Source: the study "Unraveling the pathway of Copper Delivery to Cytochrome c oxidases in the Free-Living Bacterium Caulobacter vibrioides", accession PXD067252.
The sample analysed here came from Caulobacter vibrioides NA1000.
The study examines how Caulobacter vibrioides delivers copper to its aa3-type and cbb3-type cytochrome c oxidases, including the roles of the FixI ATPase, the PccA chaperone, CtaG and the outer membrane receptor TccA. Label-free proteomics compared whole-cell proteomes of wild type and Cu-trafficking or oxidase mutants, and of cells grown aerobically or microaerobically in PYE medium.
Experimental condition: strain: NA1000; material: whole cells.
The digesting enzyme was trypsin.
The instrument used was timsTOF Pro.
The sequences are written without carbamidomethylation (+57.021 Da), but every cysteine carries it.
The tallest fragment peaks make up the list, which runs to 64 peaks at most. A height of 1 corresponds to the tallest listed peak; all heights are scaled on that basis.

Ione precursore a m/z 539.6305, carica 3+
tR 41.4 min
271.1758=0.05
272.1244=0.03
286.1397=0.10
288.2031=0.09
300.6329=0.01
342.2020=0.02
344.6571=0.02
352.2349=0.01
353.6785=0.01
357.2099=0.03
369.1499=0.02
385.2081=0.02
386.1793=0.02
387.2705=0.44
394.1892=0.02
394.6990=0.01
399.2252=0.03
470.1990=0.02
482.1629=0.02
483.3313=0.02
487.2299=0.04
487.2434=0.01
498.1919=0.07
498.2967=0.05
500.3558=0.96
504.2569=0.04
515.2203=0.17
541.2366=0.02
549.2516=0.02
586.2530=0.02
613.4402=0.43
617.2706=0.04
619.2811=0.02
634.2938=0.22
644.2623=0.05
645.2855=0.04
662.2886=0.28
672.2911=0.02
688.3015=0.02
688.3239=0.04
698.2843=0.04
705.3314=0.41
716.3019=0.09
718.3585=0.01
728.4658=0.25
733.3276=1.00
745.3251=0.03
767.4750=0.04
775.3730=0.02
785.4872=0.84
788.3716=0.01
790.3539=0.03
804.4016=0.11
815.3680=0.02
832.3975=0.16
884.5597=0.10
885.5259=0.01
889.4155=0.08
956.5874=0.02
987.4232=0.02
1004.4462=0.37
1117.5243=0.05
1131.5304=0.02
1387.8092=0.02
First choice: NDREFAVGDILVLR
ID confidence: near certain
Modifications: none | Intensity explained: 91% | Precursor neutral mass: 1615.870 Da | Order not shown by the fragments: N1-D2, L13-R14
Fragment ions:
271.1758=0.05 y2-NH3
272.1244=0.03 internal VGD
286.1397=0.10 internal GDI
288.2031=0.09 y2
300.6329=0.01 ?
342.2020=0.02 internal DIL
344.6571=0.02 ?
352.2349=0.01 ?
353.6785=0.01 ?
357.2099=0.03 ?
369.1499=0.02 b3-NH3
385.2081=0.02 internal VGDI
386.1793=0.02 b3
387.2705=0.44 y3
394.1892=0.02 ?
394.6990=0.01 ?
399.2252=0.03 internal GDIL
470.1990=0.02 ?
482.1629=0.02 ?
483.3313=0.02 y4-NH3
487.2299=0.04 a4
487.2434=0.01 ?
498.1919=0.07 b4-NH3
498.2967=0.05 ?
500.3558=0.96 y4
504.2569=0.04 internal REFA
515.2203=0.17 b4
541.2366=0.02 ?
549.2516=0.02 ?
586.2530=0.02 ?
613.4402=0.43 y5
617.2706=0.04 ?
619.2811=0.02 ?
634.2938=0.22 a5
644.2623=0.05 ?
645.2855=0.04 ?
662.2886=0.28 b5
672.2911=0.02 ?
688.3015=0.02 ?
688.3239=0.04 ?
698.2843=0.04 ?
705.3314=0.41 a6
716.3019=0.09 b6-NH3
718.3585=0.01 ?
728.4658=0.25 y6
733.3276=1.00 b6
745.3251=0.03 ?
767.4750=0.04 y7-H2O
775.3730=0.02 ?
785.4872=0.84 y7
788.3716=0.01 ?
790.3539=0.03 ?
804.4016=0.11 a7
815.3680=0.02 b7-NH3
832.3975=0.16 b7
884.5597=0.10 y8
885.5259=0.01 ?
889.4155=0.08 b8
956.5874=0.02 ?
987.4232=0.02 b9-NH3
1004.4462=0.37 b9
1117.5243=0.05 b10
1131.5304=0.02 ?
1387.8092=0.02 y12